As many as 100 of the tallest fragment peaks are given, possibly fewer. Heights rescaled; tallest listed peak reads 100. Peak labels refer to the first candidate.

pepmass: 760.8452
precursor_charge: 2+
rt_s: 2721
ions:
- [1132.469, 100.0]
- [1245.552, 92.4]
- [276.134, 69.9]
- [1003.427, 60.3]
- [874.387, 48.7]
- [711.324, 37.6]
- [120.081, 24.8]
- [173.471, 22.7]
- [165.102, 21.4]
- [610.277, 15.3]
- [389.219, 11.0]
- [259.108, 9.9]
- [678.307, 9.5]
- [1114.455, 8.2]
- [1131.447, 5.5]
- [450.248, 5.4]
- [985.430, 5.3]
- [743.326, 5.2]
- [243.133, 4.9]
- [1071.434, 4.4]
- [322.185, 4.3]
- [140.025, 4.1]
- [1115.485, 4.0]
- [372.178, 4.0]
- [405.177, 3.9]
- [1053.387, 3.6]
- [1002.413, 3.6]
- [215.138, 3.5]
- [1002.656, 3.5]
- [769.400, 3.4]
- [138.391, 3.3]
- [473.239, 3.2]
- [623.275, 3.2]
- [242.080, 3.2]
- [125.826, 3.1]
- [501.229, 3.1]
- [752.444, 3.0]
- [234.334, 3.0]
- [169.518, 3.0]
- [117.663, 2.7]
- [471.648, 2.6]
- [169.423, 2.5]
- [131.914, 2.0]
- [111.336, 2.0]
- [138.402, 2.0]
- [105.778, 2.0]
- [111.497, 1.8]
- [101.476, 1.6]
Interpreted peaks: 322.185 = y2, 450.248 = y3, 610.277 = y4, 711.324 = y5, 874.387 = y6, 1003.427 = y7, 1132.469 = y8, 1245.552 = y9, 623.275 = y9++, 276.134 = b2, 389.219 = b3, 1071.434 = b8, 985.430 = y7-H2O, 1114.455 = y8-H2O, 678.307 = y10-H2O++, 259.108 = b2-NH3, 501.229 = b4-NH3, 215.138 = internal IE-CO, 243.133 = internal IE, 372.178 = internal IEE, 120.081 = Imm-F
Hits:
1. FQIEEYTC(cam)QFR	99%
PTMs: carbamidomethylation on C8
Precursor mass error: -0.5 ppm
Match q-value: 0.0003
Protein match: Reticulon-like protein (rtn1, B6JZ25)
Organism: Schizosaccharomyces japonicus
Residues the ladder does not order: F1-Q2, F10-R11

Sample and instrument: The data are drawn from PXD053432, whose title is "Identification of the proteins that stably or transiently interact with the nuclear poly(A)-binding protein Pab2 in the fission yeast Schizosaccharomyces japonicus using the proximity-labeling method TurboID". Sample: Schizosaccharomyces japonicus. The study asks which proteins stably or transiently associate with the nuclear poly(A)-binding protein Pab2 in fission yeast Schizosaccharomyces japonicus, as part of work on Pab2's role in centromeric heterochromatin. Biotinylated proteins from a strain expressing Pab2-TurboID were compared with those from the untagged parental strain. Sample conditions: material: vegetative cells; genotype: Pab2-TurboID fusion; treatment: bait: Pab2-TurboID proximity labeling; extract: streptavidin enrichment of biotinylated proteins. Protease: trypsin. These are HCD spectra acquired on Orbitrap Fusion.